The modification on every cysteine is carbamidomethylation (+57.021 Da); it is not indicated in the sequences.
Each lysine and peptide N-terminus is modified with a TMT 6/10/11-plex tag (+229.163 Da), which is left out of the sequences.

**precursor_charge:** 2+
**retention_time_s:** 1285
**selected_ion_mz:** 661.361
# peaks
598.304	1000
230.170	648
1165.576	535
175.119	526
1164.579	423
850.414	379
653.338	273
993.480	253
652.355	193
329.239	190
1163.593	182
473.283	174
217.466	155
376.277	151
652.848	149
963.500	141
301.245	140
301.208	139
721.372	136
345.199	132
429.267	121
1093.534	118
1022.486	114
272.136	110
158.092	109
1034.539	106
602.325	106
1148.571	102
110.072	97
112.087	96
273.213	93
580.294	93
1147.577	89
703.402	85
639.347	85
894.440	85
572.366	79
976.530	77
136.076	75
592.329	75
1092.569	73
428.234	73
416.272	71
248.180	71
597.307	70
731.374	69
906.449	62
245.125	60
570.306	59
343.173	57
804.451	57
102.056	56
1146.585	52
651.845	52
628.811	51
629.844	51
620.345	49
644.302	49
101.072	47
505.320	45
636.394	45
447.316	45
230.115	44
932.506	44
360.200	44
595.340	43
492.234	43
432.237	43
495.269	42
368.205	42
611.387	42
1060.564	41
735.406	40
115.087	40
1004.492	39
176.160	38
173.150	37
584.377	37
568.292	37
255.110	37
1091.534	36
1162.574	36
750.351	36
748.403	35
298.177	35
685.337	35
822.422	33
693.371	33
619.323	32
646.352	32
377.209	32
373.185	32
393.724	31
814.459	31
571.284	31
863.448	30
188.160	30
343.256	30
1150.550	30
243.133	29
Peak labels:
  101.072 immonium Q
  112.087 immonium R-NH3
  158.092 y1-NH3
  175.119 y1
  230.170 cleaved tag
  245.125 y2-NH3
  301.245 a1
  329.239 b1
  373.185 y4-NH3
  416.272 b2
  572.366 b4
  619.323 y6
  652.355 precursor-H2O++
  652.848 precursor-NH3++
  703.402 b5
  750.351 y7
  804.451 b6
  906.449 y9
  932.506 b7
  993.480 y10
  1060.564 b9
Candidate: VSGVMTQGASR
ID confidence: 99%
Modified residues: only the fixed ones
Molecular formula: C51[13C]4H97N16[15N]O18S
Bonds covered: 8 of 10
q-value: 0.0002
From protein: Lactadherin (Mfge8, P70490)
Protein positions: 179-189
Neutral mass: 1320.707 Da
Order not fixed by the main ion series: G3-V4, G8-A9
Likely interfering peptide: AQYEEIANR, 2+, precursor 661.85. Ions: y3 360.200, b2 429.267, y4 473.283, b3 592.329, y5 602.325, b4 721.372, y6 731.374, b5 850.414, b6 963.500, y8 1022.486, b7 1034.539

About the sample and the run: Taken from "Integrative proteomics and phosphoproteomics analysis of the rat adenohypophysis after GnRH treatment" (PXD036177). Biological source: Rattus norvegicus. Sample conditions: material: adenohypophysis; multiplexed conditions: negative control and GnRH (gonadorelin) treated. The protease used was trypsin. Acquisition: HCD on Q Exactive HF.